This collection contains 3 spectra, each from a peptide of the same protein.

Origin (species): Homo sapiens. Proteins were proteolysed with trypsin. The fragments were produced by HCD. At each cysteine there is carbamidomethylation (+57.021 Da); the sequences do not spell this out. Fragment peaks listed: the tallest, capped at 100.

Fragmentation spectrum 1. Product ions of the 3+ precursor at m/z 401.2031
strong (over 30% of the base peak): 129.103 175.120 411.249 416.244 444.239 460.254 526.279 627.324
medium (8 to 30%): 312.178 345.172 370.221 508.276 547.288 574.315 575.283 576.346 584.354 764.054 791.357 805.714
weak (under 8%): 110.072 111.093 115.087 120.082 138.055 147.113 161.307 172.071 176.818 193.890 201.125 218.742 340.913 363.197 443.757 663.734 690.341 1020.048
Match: RMGVMTDVHR, 99%
Annotation:
444.239,b4
627.324,y5
526.279,y4
416.244,a4
411.249,y3
175.120,y1
575.283,b5
312.178,y2
345.172,b3
791.357,b7
547.288,a5
110.072,imm. H

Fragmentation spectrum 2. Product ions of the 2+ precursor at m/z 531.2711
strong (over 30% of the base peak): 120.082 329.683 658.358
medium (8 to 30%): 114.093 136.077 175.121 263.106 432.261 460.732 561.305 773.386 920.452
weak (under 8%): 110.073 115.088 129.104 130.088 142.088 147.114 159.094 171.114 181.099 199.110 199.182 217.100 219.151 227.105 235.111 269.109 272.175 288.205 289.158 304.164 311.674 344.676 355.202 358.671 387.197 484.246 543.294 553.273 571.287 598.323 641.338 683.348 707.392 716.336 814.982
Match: (ac)-VFDPEKER, 99%
Annotation:
658.358,y5
329.683,y5(2+)
120.082,imm. F
263.106,FD internal
432.261,y3
175.121,y1
114.093,a1
460.732,y7(2+)
561.305,y4
920.452,y7
773.386,y6
387.197,y6(2+)
235.111,FD-CO internal
199.110,PE-CO internal
227.105,PE internal
142.088,b1
289.158,b2
641.338,y5-NH3
484.246,PEKE internal
304.164,y2
355.202,PEK internal
543.294,y4-H2O

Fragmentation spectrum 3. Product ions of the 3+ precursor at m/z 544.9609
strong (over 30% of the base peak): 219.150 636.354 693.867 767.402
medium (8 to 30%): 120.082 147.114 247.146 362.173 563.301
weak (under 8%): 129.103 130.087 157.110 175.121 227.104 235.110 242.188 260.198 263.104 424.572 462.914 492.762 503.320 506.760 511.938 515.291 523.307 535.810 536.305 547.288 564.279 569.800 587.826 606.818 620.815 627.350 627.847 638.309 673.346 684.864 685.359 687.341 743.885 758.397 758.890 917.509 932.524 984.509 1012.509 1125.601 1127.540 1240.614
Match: VFDPEKERESGVLK, 99%
Annotation:
636.354,y11(2+)
693.867,y12(2+)
219.150,a2
767.402,y13(2+)
120.082,imm. F
247.146,b2
147.114,y1
362.173,b3
129.103,y1-H2O
130.087,y1-NH3
424.572,y11(3+)
260.198,y2
511.938,y13(3+)
523.307,y9(2+)
685.359,y12-NH3(2+)
462.914,y12(3+)
263.104,FD internal
627.847,y11-NH3(2+)
587.826,y10(2+)
743.885,b13(2+)
687.341,b12(2+)
684.864,y12-H2O(2+)
758.890,y13-NH3(2+)
235.110,FD-CO internal
758.397,y13-H2O(2+)
627.350,y11-H2O(2+)
917.509,y8
227.104,PE internal
242.188,y2-H2O
503.320,y5

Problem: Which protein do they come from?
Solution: Non-structural maintenance of chromosomes element 1 homolog (NSMCE1, Q8WV22).

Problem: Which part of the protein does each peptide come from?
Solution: RMGVMTDVHR (7-16), VFDPEKER (242-249), VFDPEKERESGVLK (242-255).

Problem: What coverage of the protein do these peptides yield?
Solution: Coverage = 24/266 residues = 9%.